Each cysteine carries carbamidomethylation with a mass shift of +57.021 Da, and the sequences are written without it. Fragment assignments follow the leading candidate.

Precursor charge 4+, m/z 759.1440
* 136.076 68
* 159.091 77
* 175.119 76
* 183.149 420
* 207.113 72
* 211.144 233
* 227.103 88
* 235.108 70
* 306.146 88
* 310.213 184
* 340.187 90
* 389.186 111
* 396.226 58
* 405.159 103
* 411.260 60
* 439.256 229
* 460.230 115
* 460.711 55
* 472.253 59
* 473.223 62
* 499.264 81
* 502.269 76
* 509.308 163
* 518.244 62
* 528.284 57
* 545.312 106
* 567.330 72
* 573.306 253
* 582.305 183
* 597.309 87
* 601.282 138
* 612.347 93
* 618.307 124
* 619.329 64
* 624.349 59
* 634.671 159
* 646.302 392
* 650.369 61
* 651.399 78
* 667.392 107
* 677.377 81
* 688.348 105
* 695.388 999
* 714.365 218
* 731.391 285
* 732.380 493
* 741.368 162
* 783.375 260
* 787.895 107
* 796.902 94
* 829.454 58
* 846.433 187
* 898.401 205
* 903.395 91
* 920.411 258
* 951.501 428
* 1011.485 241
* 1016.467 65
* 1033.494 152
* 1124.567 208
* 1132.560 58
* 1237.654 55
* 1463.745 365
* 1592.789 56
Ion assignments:
- 175.119: y1 +R
- 597.309: y5
- 783.375: y7 +GE
- 898.401: y8 +D
- 1011.485: y9 +L
- 1124.567: y10 +L
- 1237.654: y11 +I
- 619.329: y11++
- 1463.745: y13 +PE
- 732.380: y13++
- 1592.789: y14 +E
- 796.902: y14++
- 846.433: y15++ +V
- 951.501: y17++ +PI
- 634.671: y17+++
- 235.108: b2 +YA
- 306.146: b3 +A
- 920.411: b9
- 1033.494: b10 +L
- 1132.560: b11 +V
- 787.895: y14-H2O++
- 1016.467: b10-NH3
- 207.113: a2
- 183.149: internal PI-CO
- 211.144: internal PI
- 227.103: internal EP
- 310.213: internal LVP
- 340.187: internal PEI
- 439.256: internal PIVE
- 136.076: immonium Y
Ranked matches:
1. YAAISQDNGLVPIVEPEILLDGEHGIDR (firm)
Formula: C134H213N35O45; Precursor error: +0.5 ppm; Matched intensity: 52%; Backbone bonds with an ion: 15 of 27; Order not shown by the fragments: Y1-A2, I4-G9, P12-I13, P16-E17, G22-E23, H24-D27

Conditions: organism=Lathyrus oleraceus. Conditions of this sample: material: chloroplast membrane fraction; extract: sucrose gradient membrane fraction, in-gel tryptic digest. Enzyme used for proteolysis: trypsin. Instrument used: Orbitrap Eclipse.